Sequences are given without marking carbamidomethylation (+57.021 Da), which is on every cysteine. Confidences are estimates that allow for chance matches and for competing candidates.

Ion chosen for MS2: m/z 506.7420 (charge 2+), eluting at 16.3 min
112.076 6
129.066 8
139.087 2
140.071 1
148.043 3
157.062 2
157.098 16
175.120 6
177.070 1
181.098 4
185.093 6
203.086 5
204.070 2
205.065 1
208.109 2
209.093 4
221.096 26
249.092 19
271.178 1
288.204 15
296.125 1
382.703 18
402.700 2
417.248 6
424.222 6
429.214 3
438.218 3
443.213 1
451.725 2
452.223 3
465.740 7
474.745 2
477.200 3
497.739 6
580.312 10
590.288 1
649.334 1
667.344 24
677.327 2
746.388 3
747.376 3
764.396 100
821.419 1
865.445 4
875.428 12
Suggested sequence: M[Oxidation]TPSYEIR [0.99]
Modified residues: oxidation on M1
Theoretical neutral mass: 1011.4695 Da
Matched intensity: 74%
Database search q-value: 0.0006
Source protein: ATP-dependent RNA helicase A (DHX9, Q08211)
Precursor neutral mass: 1011.469 Da
Marked peaks:
175.12 y1
288.20 y2
417.25 y3
580.31 y4
667.34 y5
764.40 y6
382.70 y6++
865.45 y7
249.09 b2
271.18 y2-NH3
649.33 y5-H2O
746.39 y6-H2O
747.38 y6-NH3
424.22 y7-H2O++
185.09 b2-CH4SO
221.10 a2
474.75 p-CH4SO++
497.74 p-H2O++
477.20 internal PSYE
590.29 internal PSYEI

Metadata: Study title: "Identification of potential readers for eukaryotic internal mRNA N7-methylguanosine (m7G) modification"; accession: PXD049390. The sample was sourced from Homo sapiens. Sample conditions: strain: HepG2; material: cell lysate; extract: biotinylated RNA probe streptavidin pull-down; fraction: gel band 02. Digested with trypsin. The experiment used Orbitrap Fusion Lumos as its mass spectrometer.